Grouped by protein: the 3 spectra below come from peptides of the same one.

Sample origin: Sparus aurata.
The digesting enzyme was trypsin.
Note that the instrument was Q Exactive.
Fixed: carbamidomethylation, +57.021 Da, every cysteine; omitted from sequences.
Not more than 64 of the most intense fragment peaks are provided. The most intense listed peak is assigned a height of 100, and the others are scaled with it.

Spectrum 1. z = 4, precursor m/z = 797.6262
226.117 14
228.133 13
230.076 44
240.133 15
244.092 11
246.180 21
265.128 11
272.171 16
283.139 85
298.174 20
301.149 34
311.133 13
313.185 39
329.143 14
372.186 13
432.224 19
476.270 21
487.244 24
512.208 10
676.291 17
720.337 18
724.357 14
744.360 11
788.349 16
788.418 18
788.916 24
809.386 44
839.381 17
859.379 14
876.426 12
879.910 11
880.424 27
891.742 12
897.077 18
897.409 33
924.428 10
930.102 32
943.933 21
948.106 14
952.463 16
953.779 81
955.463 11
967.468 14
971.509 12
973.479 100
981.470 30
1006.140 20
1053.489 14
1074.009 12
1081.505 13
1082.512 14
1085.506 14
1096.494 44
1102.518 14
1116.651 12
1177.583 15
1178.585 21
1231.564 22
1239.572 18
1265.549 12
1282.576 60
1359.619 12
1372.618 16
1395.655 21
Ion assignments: 246.180 is y2, 476.270 is y4, 720.337 is y6, 876.426 is y8, 973.479 is y9, 487.244 is y9++, 1102.518 is y10, 1231.564 is y11, 1359.619 is y12, 744.360 is y13++, 897.077 is y23+++, 930.102 is y24+++, 953.779 is y25+++, 230.076 is b3, 329.143 is b4, 955.463 is y9-H2O, 943.933 is y17-NH3++, 311.133 is b4-H2O, 301.149 is a4, 228.133 is internal GVA, 897.409 is y23+++ iso1
Possible sequences:
#1 GDGVAVEELREEEGTEKQEEPGVEDTEVK, 0.99

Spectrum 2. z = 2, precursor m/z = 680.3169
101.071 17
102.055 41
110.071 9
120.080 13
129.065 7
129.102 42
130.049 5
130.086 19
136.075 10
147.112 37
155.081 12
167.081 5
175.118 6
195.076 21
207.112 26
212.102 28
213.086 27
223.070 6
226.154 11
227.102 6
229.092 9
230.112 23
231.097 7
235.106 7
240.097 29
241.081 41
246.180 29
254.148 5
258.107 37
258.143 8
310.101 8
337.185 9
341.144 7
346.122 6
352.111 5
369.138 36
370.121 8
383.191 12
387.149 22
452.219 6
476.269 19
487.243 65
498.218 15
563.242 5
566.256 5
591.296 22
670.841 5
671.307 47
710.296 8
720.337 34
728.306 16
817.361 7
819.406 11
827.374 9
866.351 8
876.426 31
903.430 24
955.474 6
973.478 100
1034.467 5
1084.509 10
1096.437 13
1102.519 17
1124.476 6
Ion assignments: 147.112 is y1, 246.180 is y2, 476.269 is y4, 591.296 is y5, 720.337 is y6, 819.406 is y7, 876.426 is y8, 973.478 is y9, 487.243 is y9++, 1102.519 is y10, 258.107 is b2, 387.149 is b3, 129.102 is y1-H2O, 130.086 is y1-NH3, 955.474 is y9-H2O, 1084.509 is y10-H2O, 240.097 is b2-H2O, 241.081 is b2-NH3, 369.138 is b3-H2O, 370.121 is b3-NH3, 866.351 is b8-H2O, 1096.437 is b10-H2O, 101.071 is a1, 230.112 is a2, 671.307 is precursor-H2O++, 155.081 is internal PG, 213.086 is internal TE-H2O, 227.102 is internal EP, 231.097 is internal TE, 254.148 is internal PGV, 346.122 is internal EDT, 383.191 is internal EPGV, 498.218 is internal PGVED, 102.055 is E immonium
Possible sequences:
#1 QEEPGVEDTEVK, 0.99

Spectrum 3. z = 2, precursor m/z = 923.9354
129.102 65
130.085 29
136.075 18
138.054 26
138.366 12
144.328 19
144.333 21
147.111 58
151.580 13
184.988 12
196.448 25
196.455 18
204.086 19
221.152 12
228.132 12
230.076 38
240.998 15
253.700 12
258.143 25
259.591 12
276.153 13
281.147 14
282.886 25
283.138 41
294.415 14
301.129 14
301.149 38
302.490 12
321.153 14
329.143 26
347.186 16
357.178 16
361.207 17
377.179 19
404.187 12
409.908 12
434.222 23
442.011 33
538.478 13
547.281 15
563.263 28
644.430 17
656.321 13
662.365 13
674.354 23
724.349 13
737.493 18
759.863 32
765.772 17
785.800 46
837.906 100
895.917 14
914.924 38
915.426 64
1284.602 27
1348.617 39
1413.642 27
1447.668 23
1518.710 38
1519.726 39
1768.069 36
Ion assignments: 147.111 is y1, 276.153 is y2, 434.222 is y4, 563.263 is y5, 1348.617 is y11, 1447.668 is y12, 724.349 is y12++, 1518.710 is y13, 759.863 is y13++, 837.906 is y15++, 230.076 is b3, 329.143 is b4, 1284.602 is b12, 1413.642 is b13, 129.102 is y1-H2O, 130.085 is y1-NH3, 258.143 is y2-H2O, 301.149 is a4, 914.924 is precursor-H2O++, 915.426 is precursor-NH3++, 228.132 is internal GVA, 1519.726 is y13 iso1
Possible sequences:
#1 GDGVAVEELREEEGTEK, 0.99

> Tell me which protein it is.
Trichohyalin-like (LOC115580185, A0A671TIU8).